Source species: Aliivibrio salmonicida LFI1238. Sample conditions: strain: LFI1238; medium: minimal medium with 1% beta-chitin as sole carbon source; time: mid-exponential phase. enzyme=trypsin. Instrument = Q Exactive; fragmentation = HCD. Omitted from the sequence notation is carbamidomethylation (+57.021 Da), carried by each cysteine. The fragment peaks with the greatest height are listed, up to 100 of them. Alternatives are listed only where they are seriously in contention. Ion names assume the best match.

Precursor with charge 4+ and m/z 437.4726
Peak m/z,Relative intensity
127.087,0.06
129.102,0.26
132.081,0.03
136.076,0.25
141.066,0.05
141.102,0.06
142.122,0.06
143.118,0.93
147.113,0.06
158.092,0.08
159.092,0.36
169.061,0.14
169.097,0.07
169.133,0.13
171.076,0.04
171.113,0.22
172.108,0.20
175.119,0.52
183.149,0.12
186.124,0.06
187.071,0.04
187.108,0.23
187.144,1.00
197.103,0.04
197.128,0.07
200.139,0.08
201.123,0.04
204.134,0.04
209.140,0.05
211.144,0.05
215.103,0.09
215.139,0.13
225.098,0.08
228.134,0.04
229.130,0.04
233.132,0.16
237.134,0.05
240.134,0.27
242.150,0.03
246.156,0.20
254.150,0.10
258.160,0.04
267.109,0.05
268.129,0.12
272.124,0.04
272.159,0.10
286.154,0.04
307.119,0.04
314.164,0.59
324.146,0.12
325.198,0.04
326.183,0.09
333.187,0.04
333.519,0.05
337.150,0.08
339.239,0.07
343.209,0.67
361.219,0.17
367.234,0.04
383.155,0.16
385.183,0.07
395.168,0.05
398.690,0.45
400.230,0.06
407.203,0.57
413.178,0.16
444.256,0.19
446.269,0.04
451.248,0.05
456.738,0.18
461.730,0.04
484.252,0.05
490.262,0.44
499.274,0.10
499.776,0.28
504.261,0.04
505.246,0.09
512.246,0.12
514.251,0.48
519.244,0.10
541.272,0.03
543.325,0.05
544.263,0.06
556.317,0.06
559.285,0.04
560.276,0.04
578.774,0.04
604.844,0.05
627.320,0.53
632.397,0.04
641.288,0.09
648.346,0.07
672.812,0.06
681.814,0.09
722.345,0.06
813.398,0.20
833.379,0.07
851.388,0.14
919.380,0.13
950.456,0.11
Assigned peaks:
175.119 → y1
246.156 → y2
343.209 → y3
172.108 → y3^2
444.256 → y4
559.285 → y5
722.345 → y6
851.388 → y7
950.456 → y8
544.263 → y9^2
681.814 → y12^2
171.113 → b2
272.159 → b3
158.092 → y1-NH3
229.130 → y2-NH3
325.198 → y3-H2O
326.183 → y3-NH3
541.272 → y5-H2O
833.379 → y7-H2O
578.774 → y10-H2O^2
672.812 → y12-H2O^2
254.150 → b3-H2O
367.234 → b4-H2O
504.261 → b10-H2O^2
143.118 → a2
413.178 → internal-STSH
136.076 → Y immonium
Possible sequences:
- GITISTSHVEYDTPAR - very strong, 99%
Elemental formula: C75H119N21O27
Error: +1.6 ppm
Backbone bonds with an ion: 12 of 15
Protein: Elongation factor Tu (tuf, B6ENS0)
Protein positions: 60-75
Taxon: Aliivibrio salmonicida
Neutral mass: 1745.861 Da
Order taken from the database: G1-I2, S5-S7